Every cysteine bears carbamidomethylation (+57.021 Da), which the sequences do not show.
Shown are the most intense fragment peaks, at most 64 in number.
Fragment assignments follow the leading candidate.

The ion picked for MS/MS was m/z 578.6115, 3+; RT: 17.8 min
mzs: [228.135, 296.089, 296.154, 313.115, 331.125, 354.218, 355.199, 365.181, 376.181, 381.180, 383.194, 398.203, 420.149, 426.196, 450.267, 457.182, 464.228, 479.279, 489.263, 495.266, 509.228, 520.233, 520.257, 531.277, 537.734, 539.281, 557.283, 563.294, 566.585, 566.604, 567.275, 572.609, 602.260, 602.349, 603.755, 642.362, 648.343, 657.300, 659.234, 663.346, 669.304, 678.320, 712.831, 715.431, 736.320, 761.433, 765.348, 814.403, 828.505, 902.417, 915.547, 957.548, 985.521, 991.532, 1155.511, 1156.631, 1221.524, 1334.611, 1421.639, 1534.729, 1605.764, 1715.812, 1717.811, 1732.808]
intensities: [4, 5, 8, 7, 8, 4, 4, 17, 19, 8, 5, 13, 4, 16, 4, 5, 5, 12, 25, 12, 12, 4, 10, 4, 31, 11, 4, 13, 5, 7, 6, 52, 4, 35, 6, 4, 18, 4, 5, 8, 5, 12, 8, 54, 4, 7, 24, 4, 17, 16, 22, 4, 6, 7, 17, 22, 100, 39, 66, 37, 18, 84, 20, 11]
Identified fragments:
464.228 y4
563.294 y5 +V
678.320 y6 +D
765.348 y7 +S
902.417 y8 +H
509.228 y9(2+) +D
537.734 y10(2+) +G
1221.524 y11 +F
1334.611 y12 +I
1421.639 y13 +S
1534.729 y14 +L
1605.764 y15 +A
602.260 y11-H2O(2+)
383.194 b4-NH3
642.362 b6-H2O
814.403 b8-H2O
736.320 b14-NH3(2+)
572.609 prec-H2O(3+)
457.182 int. FGDH
ID: QALSIFGDHSDVMSAR
Certainty: confident, 99%
Modifications: none
Error: -4.4 ppm
Intensity explained: 44%
Cleavages seen: 12 of 15
Protein's organism: Akkermansia muciniphila
Observed mass: 1732.813 Da
Peptide ends: one end was not made by the enzyme
Stretches of unproven order: M13-R16

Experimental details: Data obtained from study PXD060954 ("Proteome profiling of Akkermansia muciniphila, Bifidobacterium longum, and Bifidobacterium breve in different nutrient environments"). The sample material stems from Akkermansia muciniphila ATCC BAA-835. Sample conditions: strain: ATCC BAA-835; treatment: monoculture; medium: BHI base medium; material: cell pellet; time: 24 h. The digestion used trypsin. Mass spectrometer used: timsTOF Pro.